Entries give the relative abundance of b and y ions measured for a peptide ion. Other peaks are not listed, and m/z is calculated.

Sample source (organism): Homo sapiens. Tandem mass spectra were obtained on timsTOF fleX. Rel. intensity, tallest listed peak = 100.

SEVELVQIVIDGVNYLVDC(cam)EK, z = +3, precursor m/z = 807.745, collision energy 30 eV
217.082: 50 (b2)
316.150: 54 (b3)
436.186: 39 (y3)
445.193: 24 (b4)
463.718: 36 (y7++)
520.740: 62 (y8++)
551.213: 100 (y4)
558.277: 56 (b5)
650.281: 45 (y5)
656.298: 44 (y11++)
657.345: 52 (b6)
712.840: 38 (y12++)
762.374: 50 (y13++)
763.365: 82 (y6)
785.404: 37 (b7)
882.945: 50 (y15++)
898.488: 69 (b8)
926.429: 26 (y7)
932.480: 23 (y16++)
989.022: 27 (y17++)
997.556: 90 (b9)
1040.472: 32 (y8)
1053.543: 55 (y18++)
1103.077: 10 (y19++)
1110.641: 41 (b10)
1139.540: 43 (y9)
1196.562: 45 (y10)
1225.667: 47 (b11)
1282.689: 19 (b12)
1311.589: 47 (y11)
1381.757: 25 (b13)
1523.741: 22 (y13)

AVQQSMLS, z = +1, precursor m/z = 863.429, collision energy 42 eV
299.171: 56 (b3)
427.230: 61 (b4)
437.206: 47 (y4)
514.262: 89 (b5)
565.265: 16 (y5)
645.302: 100 (b6)
693.324: 54 (y6)
758.387: 35 (b7)

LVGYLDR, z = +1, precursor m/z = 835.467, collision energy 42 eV
403.230: 100 (y3)
433.245: 52 (b4)
546.329: 52 (b5)
623.315: 56 (y5)
661.356: 46 (b6)

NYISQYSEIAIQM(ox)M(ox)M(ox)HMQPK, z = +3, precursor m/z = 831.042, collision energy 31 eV
278.114: 62 (b2)
391.198: 100 (b3)
478.230: 31 (b4)
606.288: 74 (b5)
697.308: 44 (y11++)
769.352: 68 (b6)
787.359: 69 (y6)
818.372: 23 (y13++)
861.888: 91 (y14++)
934.394: 40 (y7)
943.419: 38 (y15++)
1007.449: 35 (y16++)
1050.965: 67 (y17++)
1107.507: 79 (y18++)
1393.609: 31 (y11)

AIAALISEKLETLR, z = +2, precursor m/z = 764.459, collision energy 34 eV
256.166: 87 (b3)
288.203: 86 (y2)
327.203: 71 (b4)
389.251: 67 (y3)
440.287: 100 (b5)
518.293: 46 (y4)
553.371: 45 (b6)
631.377: 55 (y5)
759.472: 49 (y6)
769.445: 38 (b8)
888.515: 56 (y7)
975.547: 49 (y8)
1010.624: 24 (b10)
1088.631: 50 (y9)
1139.667: 45 (b11)
1201.715: 18 (y10)
1353.799: 37 (b13)

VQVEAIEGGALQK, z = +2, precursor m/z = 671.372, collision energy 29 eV
327.203: 70 (b3)
388.255: 35 (y3)
456.245: 66 (b4)
459.293: 81 (y4)
527.282: 46 (b5)
573.336: 80 (y6)
640.366: 42 (b6)
702.378: 82 (y7)
769.409: 53 (b7)
815.462: 65 (y8)
883.452: 9 (b9)
886.499: 100 (y9)
954.489: 26 (b10)
1015.542: 40 (y10)
1067.573: 25 (b11)
1114.610: 66 (y11)

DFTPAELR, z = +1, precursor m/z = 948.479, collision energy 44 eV
288.203: 100 (y2)
417.246: 96 (y3)
532.240: 72 (b5)
585.336: 26 (y5)
686.383: 30 (y6)
833.452: 77 (y7)

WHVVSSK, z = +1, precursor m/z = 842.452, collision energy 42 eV
321.177: 31 (y3)
324.146: 97 (b2)
420.245: 69 (y4)
423.214: 87 (b3)
519.314: 74 (y5)
522.282: 100 (b4)
609.314: 35 (b5)
656.373: 31 (y6)
696.346: 40 (b6)

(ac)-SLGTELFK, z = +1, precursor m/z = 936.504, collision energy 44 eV
294.181: 57 (y2)
401.203: 57 (b4)
530.246: 33 (b5)
643.330: 48 (b6)
694.377: 53 (y6)
790.398: 100 (b7)